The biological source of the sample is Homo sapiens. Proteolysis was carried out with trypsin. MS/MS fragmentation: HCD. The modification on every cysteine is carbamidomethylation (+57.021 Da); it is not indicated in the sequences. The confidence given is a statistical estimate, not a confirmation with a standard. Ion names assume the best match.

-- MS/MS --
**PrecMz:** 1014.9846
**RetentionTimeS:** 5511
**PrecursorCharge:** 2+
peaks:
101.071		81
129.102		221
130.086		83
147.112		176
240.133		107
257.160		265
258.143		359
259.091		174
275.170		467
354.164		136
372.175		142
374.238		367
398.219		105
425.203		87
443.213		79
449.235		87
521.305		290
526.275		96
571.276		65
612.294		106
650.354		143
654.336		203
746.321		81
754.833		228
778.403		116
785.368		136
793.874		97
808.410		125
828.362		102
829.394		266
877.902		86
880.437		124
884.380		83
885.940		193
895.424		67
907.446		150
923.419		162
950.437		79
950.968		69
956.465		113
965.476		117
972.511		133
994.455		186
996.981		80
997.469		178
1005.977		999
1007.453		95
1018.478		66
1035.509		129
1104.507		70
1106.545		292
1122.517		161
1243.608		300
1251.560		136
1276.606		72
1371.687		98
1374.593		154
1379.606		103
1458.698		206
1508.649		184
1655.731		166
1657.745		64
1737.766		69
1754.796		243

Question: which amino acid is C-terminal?
That is lysine (K).

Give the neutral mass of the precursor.
In daltons, 2027.955, from (m/z − 1.00728) × 2.

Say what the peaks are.
101.07,imm Q
129.10,y1-H2O
130.09,y1-NH3
147.11,y1
257.16,y2-H2O
258.14,y2-NH3
259.09,b2
275.17,y2
354.16,b3-H2O
372.18,b3
374.24,y3
425.20,b4-H2O
443.21,b4
521.31,y4
571.28,b5
650.35,y5
746.32,b13-NH3++
754.83,b13++
778.40,y6
785.37,y13-NH3++
793.87,y13++
828.36,b14++
829.39,y14++
877.90,b15++
885.94,y15++
895.42,a8
907.45,y7
923.42,b8
994.46,b9
1005.98,p-H2O++
1018.48,y8-NH3
1035.51,y8
1104.51,b10-H2O
1106.55,y9
1122.52,b10
1243.61,y10
1251.56,b11
1379.61,b12
1458.70,y12
1508.65,b13
1655.73,b14
1737.77,b15-NH3
1754.80,b15

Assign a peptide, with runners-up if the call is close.
- EELAQSQHAQEQEFVQK	99%

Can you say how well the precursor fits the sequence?
Expected m/z 1014.9847; deviation -0.1 ppm.

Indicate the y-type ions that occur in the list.
y1, y2, y3, y4, y5, y6, y7, y8, y9, y10, y12, y13, y14 and y15.

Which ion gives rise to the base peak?
Assignment for m/z 1005.977: p-H2O++, i.e. the whole peptide after loss of water.

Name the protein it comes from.
STE20-like serine/threonine-protein kinase (SLK, Q9H2G2), residues 950 to 966.